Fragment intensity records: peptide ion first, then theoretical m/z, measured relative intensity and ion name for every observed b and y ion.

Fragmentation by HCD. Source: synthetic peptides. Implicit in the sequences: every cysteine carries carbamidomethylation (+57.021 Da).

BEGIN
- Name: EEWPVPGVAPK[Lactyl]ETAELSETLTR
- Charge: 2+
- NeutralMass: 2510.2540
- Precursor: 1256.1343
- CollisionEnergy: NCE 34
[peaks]
175.119 20 y(1)
259.092 26 b(2)
276.167 5 y(2)
389.251 4 y(3)
445.172 16 b(3)
490.298 10 y(4)
542.225 31 b(4)
619.341 5 y(5)
706.373 15 y(6)
773.902 26 y(13)++
809.420 5 y(14)++
819.457 12 y(7)
935.991 38 y(17)++
948.500 7 y(8)
1019.537 10 y(9)
1120.584 21 y(10)
1249.627 20 y(11)
1449.743 9 y(12)
1546.796 100 y(13)
1617.833 48 y(14)
1716.901 6 y(15)
1773.923 7 y(16)
1870.976 57 y(17)
END

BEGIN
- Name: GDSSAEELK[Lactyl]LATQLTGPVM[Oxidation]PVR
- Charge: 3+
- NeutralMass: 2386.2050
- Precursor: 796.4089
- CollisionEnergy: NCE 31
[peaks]
173.056 16 b(2)
175.119 76 y(1)
186.124 2 y(3)++
260.088 3 b(3)
357.702 29 y(6)++
371.240 42 y(3)
418.157 19 b(5)
436.737 6 y(8)++
493.279 6 y(9)++
495.225 8 b(9)++
518.276 15 y(4)
547.199 5 b(6)
557.308 11 y(10)++
587.285 3 b(11)++
676.242 5 b(7)
714.397 44 y(6)
758.380 2 b(14)++
771.418 100 y(7)
789.326 18 b(8)
856.492 1 y(15)++
872.466 82 y(8)
921.014 2 y(16)++
935.476 1 b(18)++
985.535 24 y(17)++
985.550 24 y(9)
989.442 23 b(9)
1008.993 1 b(19)++
1102.526 8 b(10)
1113.609 6 y(10)
1173.563 3 b(11)
1214.656 3 y(11)
1274.611 1 b(12)
1285.693 1 y(12)
1398.777 1 y(13)
1841.020 1 y(16)
END

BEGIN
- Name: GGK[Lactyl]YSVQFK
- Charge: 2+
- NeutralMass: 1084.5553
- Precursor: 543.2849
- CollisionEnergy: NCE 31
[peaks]
115.050 10 b(2)
147.113 23 y(1)
261.158 1 y(4)++
294.181 24 y(2)
315.166 100 b(3)
422.240 13 y(3)
478.230 10 b(4)
486.263 14 y(7)++
514.774 1 y(8)++
521.308 12 y(4)
565.262 1 b(5)
608.340 53 y(5)
664.330 1 b(6)
771.404 82 y(6)
792.389 1 b(7)
939.457 1 b(8)
971.520 4 y(7)
1028.541 1 y(8)
END

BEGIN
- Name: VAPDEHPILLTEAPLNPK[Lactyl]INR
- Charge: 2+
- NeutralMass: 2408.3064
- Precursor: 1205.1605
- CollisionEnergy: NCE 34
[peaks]
171.113 16 b(2)
175.119 100 y(1)
268.166 14 b(3)
289.162 50 y(2)
859.431 71 b(8)
904.483 15 b(17)++
972.515 88 b(9)
1085.599 57 b(10)
1315.689 22 b(12)
1386.726 49 b(13)
1710.906 21 b(16)
END

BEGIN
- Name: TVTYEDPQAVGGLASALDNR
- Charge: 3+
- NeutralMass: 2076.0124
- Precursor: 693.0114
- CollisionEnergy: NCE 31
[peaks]
175.119 77 y(1)
201.123 61 b(2)
259.140 1 y(4)++
289.162 38 y(2)
294.659 3 y(5)++
302.171 10 b(3)
404.189 9 y(3)
487.257 6 y(10)++
517.273 13 y(4)
588.310 21 y(5)
594.277 4 b(5)
636.339 9 y(13)++
675.342 100 y(6)
684.865 27 y(14)++
746.379 45 y(7)
806.357 6 b(7)
888.432 7 y(17)++
916.485 22 y(9)
934.415 12 b(8)
973.506 75 y(10)
1005.452 13 b(9)
1072.575 1 y(11)
1104.521 4 b(10)
1143.612 10 y(12)
1218.564 5 b(12)
1368.723 1 y(14)
END

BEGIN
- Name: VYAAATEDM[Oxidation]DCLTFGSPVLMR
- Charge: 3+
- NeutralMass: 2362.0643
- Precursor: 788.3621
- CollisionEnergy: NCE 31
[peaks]
175.119 27 y(1)
210.125 1 y(3)++
263.139 48 b(2)
306.159 17 y(2)
308.186 6 y(5)++
334.176 21 b(3)
351.702 1 y(6)++
380.213 1 y(7)++
405.213 12 b(4)
419.243 11 y(3)
453.747 3 y(8)++
476.250 15 b(5)
518.312 6 y(4)
577.298 1 b(6)
615.365 56 y(5)
702.397 23 y(6)
706.341 4 b(7)
759.418 100 y(7)
821.368 3 b(8)
829.373 1 y(14)++
906.487 48 y(8)
944.418 2 y(16)++
968.403 5 b(9)
1007.534 51 y(9)
1083.430 7 b(10)
1120.618 7 y(10)
1457.592 1 b(13)
END

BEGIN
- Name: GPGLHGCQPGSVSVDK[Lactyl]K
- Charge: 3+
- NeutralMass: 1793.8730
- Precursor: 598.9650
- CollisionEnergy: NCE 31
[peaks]
147.113 100 y(1)
155.081 30 b(2)
212.103 3 b(3)
325.187 8 b(4)
347.229 59 y(2)
374.216 2 y(6)++
404.182 8 b(8)++
417.732 6 y(7)++
462.246 62 b(5)
462.256 62 y(3)
481.219 6 b(10)++
494.769 25 y(9)++
561.324 20 y(4)
648.356 69 y(5)
724.833 1 b(15)++
747.425 18 y(6)
807.357 1 b(8)
820.907 5 y(15)++
834.457 22 y(7)
891.478 25 y(8)
988.531 14 y(9)
1583.785 5 y(14)
END

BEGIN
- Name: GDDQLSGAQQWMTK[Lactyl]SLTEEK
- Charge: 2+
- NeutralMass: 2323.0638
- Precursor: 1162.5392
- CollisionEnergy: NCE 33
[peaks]
147.113 27 y(1)
173.056 16 b(2)
276.155 27 y(2)
288.083 41 b(3)
405.198 24 y(3)
416.141 31 b(4)
506.246 48 y(4)
529.225 14 b(5)
619.330 25 y(5)
706.362 100 y(6)
906.478 38 y(7)
1007.526 74 y(8)
1138.566 48 y(9)
1324.645 46 y(10)
1452.704 13 y(11)
1580.762 18 y(12)
1708.821 33 y(14)
1795.853 27 y(15)
END

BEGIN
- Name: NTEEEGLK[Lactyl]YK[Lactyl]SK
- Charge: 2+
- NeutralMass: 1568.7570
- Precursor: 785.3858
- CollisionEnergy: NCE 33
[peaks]
147.113 15 y(1)
216.098 63 b(2)
234.145 36 y(2)
345.140 16 b(3)
434.261 61 y(3)
474.183 12 b(4)
597.324 73 y(4)
797.440 65 y(5)
910.524 26 y(6)
967.546 100 y(7)
1096.589 42 y(8)
1225.631 54 y(9)
1354.674 30 y(10)
END

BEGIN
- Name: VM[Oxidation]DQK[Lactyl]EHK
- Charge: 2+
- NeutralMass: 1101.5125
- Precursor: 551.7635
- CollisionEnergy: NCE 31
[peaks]
147.113 23 y(1)
247.111 27 b(2)
284.172 37 y(2)
362.138 12 b(3)
371.198 5 y(5)++
413.214 12 y(3)
428.712 11 y(6)++
478.711 1 b(7)++
490.197 5 b(4)
502.229 69 y(7)++
613.330 19 y(4)
690.313 2 b(5)
741.389 18 y(5)
819.355 3 b(6)
856.416 100 y(6)
956.414 3 b(7)
1003.451 17 y(7)
END